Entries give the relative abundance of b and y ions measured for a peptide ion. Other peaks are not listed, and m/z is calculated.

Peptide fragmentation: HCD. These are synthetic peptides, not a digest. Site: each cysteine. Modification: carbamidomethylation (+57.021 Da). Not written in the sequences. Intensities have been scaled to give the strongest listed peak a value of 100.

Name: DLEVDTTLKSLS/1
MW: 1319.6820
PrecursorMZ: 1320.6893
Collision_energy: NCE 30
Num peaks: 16
229.118 43 b2
358.161 100 b3
434.261 68 y4
457.229 51 b4
547.345 32 y5
572.256 44 b5
648.393 16 y6
673.304 26 b6
749.440 25 y7
774.352 23 b7
864.467 11 y8
887.436 22 b8
1015.531 10 b9
1102.563 95 b10
1205.662 7 y11
1215.647 29 b11

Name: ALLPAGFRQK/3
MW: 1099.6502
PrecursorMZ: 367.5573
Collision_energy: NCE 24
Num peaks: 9
185.128 15 b2
298.213 1 b3
353.703 3 y6²⁺
402.230 100 y7²⁺
458.772 46 y8²⁺
515.314 3 y9²⁺
635.362 8 y5
706.399 12 y6
803.452 5 y7

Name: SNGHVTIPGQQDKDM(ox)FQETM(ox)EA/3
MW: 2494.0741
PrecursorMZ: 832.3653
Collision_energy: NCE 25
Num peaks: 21
219.098 21 y2
366.133 47 y3
396.163 12 b4
467.181 28 y4
495.231 23 b5
496.251 9 b10²⁺
560.281 5 b11²⁺
709.363 100 b7
724.282 7 y6
739.355 14 b14²⁺
812.873 28 b15²⁺
863.437 5 b9
871.350 5 y7
886.407 33 b16²⁺
893.867 14 y15²⁺
950.436 40 b17²⁺
991.496 12 b10
1014.958 63 b18²⁺
1065.481 37 b19²⁺
1119.554 7 b11
1138.999 28 b20²⁺

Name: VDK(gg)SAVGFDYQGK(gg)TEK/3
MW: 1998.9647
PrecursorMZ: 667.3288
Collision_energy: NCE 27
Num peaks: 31
147.113 10 y1
215.103 11 b2
276.155 4 y2
310.174 2 y4²⁺
377.203 15 y3
402.714 4 y6²⁺
457.241 15 b3
484.246 17 y7²⁺
517.251 6 b9²⁺
541.759 7 y8²⁺
544.273 5 b4
615.310 34 b5
619.341 11 y4
643.804 16 y10²⁺
676.362 100 y5
693.338 7 y11²⁺
714.378 35 b6
728.857 4 y12²⁺
771.400 23 b7
772.373 16 y13²⁺
804.421 47 y6
893.442 16 y14²⁺
918.468 9 b8
950.955 16 y15²⁺
967.484 34 y7
1033.495 26 b9
1082.511 38 y8
1196.558 8 b10
1229.580 7 y9
1286.601 20 y10
1385.670 3 y11

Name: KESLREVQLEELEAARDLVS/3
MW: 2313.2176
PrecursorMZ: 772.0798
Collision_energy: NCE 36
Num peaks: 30
106.050 26 y1
205.118 22 y2
258.145 8 b2
421.740 19 b7²⁺
458.261 4 b4
485.769 63 b8²⁺
542.311 42 b9²⁺
589.330 18 y5
606.833 58 b10²⁺
614.362 5 b5
660.367 47 y6
671.354 67 b11²⁺
727.896 11 b12²⁺
731.405 99 y7
792.417 12 b13²⁺
842.473 41 b7
860.447 100 y8
970.532 34 b8
973.531 58 y9
985.531 7 y17²⁺
999.019 85 b17²⁺
1029.047 22 y18²⁺
1055.561 38 b18²⁺
1083.616 14 b9
1093.569 19 y19²⁺
1102.574 40 y10
1212.658 14 b10
1231.616 16 y11
1341.701 8 b11
1344.701 7 y12

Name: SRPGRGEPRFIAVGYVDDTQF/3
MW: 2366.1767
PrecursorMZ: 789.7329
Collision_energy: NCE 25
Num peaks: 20
166.086 14 y1
244.140 12 b2
277.662 5 b5²⁺
294.145 21 y2
370.694 100 b7²⁺
395.193 12 y3
497.270 10 b9²⁺
510.219 7 y4
627.347 5 b11²⁺
662.865 7 b12²⁺
712.399 14 b13²⁺
740.380 7 b7
822.442 14 b15²⁺
871.976 14 b16²⁺
929.490 24 b17²⁺
987.003 40 b18²⁺
1037.527 12 b19²⁺
1062.529 24 y19²⁺
1101.556 12 b20²⁺
1627.812 14 y14

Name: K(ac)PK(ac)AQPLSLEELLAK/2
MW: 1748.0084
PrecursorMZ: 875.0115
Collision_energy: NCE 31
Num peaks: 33
147.113 11 y1
218.150 22 y2
268.166 34 b2
331.234 15 y3
424.255 4 b7²⁺
438.271 75 b3
444.318 13 y4
467.771 8 b8²⁺
509.308 35 b4
524.313 4 b9²⁺
573.361 11 y5
588.835 17 b10²⁺
637.367 57 b5
653.356 11 b11²⁺
702.403 7 y6
709.898 3 b12²⁺
741.432 4 y13²⁺
766.440 1 b13²⁺
789.959 58 y14²⁺
815.487 5 y7
847.504 16 b7
902.519 14 y8
934.536 11 b8
1015.603 3 y9
1047.620 9 b9
1112.656 100 y10
1176.662 5 b10
1240.715 21 y11
1305.705 15 b11
1311.752 37 y12
1418.789 5 b12
1481.857 14 y13
1578.910 6 y14

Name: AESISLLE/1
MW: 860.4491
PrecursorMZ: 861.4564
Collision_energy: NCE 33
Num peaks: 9
148.060 4 y1
201.087 67 b2
261.145 70 y2
288.119 100 b3
374.229 4 y3
461.261 7 y4
488.235 38 b5
601.319 23 b6
714.403 4 b7